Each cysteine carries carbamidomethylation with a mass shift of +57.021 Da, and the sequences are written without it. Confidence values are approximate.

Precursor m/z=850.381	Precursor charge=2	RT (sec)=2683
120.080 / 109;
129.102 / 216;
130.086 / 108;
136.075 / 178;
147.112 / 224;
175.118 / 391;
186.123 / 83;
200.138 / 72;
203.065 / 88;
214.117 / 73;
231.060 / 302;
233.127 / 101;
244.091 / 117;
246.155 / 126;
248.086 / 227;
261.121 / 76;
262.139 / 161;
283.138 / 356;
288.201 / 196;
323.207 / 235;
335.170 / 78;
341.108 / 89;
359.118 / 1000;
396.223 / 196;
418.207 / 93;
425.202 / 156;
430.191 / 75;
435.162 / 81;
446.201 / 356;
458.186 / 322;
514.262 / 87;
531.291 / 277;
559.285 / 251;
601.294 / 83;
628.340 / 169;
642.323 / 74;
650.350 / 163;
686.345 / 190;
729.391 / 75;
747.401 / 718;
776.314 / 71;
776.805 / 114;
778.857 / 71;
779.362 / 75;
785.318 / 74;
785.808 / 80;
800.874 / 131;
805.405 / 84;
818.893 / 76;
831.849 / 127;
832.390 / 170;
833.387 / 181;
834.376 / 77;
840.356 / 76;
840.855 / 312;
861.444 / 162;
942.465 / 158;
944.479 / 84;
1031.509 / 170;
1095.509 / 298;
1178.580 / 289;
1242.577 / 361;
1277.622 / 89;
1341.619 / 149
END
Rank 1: DDQVFSM[+15.9949]NPPKYDK 0.99
Modified residues: oxidation on M7
Formula: C74H110N18O26S
Monoisotopic mass: 1698.7559 Da
Intensity explained: 49%
Backbone bonds with an ion: 10 of 13
Source protein: Myosin-4 (Myh4, Q5SX39)
Position in protein: 74-87
Neutral mass: 1698.747 Da
Assigned peaks: {"120.080": "imm F", "129.102": "y1-H2O", "130.086": "y1-NH3", "136.075": "imm Y", "147.112": "y1", "203.065": "a2", "231.060": "b2", "262.139": "y2", "323.207": "internal-PPK", "341.108": "b3-H2O", "359.118": "b3", "425.202": "y3", "430.191": "a4", "458.186": "b4", "601.294": "internal-PPKYD", "650.350": "y5", "729.391": "y6-H2O", "747.401": "y6", "861.444": "y7", "944.479": "y8-CH4SO", "1031.509": "y9-CH4SO", "1095.509": "y9", "1178.580": "y10-CH4SO", "1242.577": "y10"}

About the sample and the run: In terms of species, the sample is from Mus musculus. Sample conditions: strain: C57BL/6J; material: quadriceps muscle; extract: multiplexed kinase inhibitor bead enrichment. Cleaved with trypsin. Recorded with HCD fragmentation (instrument: Q Exactive HF).